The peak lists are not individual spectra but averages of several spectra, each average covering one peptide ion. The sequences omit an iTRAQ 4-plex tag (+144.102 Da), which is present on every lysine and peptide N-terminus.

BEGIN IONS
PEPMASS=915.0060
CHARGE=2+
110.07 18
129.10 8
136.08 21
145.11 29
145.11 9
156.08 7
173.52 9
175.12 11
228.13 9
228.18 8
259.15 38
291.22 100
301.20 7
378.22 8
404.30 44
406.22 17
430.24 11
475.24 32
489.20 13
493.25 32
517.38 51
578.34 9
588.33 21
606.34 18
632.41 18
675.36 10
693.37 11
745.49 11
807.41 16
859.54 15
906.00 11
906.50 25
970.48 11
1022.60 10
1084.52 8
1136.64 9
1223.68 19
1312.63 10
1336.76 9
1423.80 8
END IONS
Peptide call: NFSLSNYNLDLIK
ID confidence: confident, 99%
Mods: only the fixed ones
Chemical formula: C78[13C]6H133N19[15N]2O24
Theoretical neutral mass: 1827.9974 Da
Intensity explained: 86%
Residues whose order the peaks leave open: none
Annotation:
mz,ion
291.22,y(1)
517.38,y(3)
404.30,y(2)
259.15,b(1)
493.25,b(3)
475.24,b(3)-H2O
145.11,cleaved tag
906.50,precursor-NH3++
588.33,b(4)-H2O
136.08,imm Y
1223.68,y(9)
606.34,b(4)
632.41,y(4)
406.22,b(2)
807.41,b(6)
859.54,y(6)
693.37,b(5)
745.49,y(5)
970.48,b(7)
906.00,precursor-H2O++
1022.60,y(7)
675.36,b(5)-H2O
1312.63,b(10)
578.34,a(4)
1336.76,y(10)
228.13,int(NL)
1136.64,y(8)
378.22,a(2)
1423.80,y(11)
1084.52,b(8)

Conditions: Origin (species): Plasmodium falciparum. Fragmentation mode: HCD.